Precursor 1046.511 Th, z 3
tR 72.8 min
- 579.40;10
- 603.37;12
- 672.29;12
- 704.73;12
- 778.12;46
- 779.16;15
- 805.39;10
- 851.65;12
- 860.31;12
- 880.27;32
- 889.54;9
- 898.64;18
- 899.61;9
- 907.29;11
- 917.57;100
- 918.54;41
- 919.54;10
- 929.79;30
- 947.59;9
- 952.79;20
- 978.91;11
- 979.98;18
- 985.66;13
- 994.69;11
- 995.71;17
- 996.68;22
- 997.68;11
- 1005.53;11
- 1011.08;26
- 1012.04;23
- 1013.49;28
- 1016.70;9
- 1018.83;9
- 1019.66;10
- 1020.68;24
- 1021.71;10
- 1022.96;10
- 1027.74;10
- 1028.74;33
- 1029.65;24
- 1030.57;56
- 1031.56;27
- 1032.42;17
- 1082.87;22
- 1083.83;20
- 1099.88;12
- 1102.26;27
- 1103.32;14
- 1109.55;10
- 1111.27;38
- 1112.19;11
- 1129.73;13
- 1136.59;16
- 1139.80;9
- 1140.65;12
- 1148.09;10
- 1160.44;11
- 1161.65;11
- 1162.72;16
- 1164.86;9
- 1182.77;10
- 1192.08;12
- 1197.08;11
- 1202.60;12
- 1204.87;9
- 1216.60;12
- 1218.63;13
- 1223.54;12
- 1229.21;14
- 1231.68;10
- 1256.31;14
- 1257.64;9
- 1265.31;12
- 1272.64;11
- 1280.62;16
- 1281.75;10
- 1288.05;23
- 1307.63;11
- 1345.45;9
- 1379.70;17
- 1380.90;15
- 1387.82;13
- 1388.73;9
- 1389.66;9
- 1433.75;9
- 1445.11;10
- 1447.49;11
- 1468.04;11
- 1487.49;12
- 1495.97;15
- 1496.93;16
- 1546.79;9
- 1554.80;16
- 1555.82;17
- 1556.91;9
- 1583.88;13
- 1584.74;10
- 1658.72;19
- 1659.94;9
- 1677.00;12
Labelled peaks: 778.12 (y13²⁺), 851.65 (y14²⁺), 880.27 (y15²⁺), 898.64 (y7 or b17²⁺), 929.79 (y16²⁺), 995.71 (y8), 1028.74 (b19²⁺), 1082.87 (y9), 1554.80 (y13), 1555.82 (y13+i), 1583.88 (b15), 1584.74 (b15+i)
Top hit: ILSDENSHATIVVGFPDLM[+15.9949]SPSEVYSWK (90%)
Molecular formula: C141H213N33O46S
Share of listed intensity explained: 16%
Bond coverage: 6 of 27
From protein: von Willebrand factor A domain-containing protein 8 (Vwa8, Q8CC88)
Position in protein: 1358-1385
Residues whose order the peaks leave open: I1-V12, P16-M19, P21-K28

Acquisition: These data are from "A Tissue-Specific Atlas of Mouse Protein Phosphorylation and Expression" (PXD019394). Sample species: Mus musculus. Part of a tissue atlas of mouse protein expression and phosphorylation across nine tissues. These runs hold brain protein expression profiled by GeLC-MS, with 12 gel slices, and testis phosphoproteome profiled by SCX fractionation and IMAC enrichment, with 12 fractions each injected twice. Sample details: run type: fraction series; material: brain; extract: whole proteome, in-gel tryptic digest; fraction: 3. Cleavage enzyme: trypsin. Instrument used: LTQ Orbitrap. Fragmentation used: CID. Expect fragment mass errors of up to 0.5 m/z.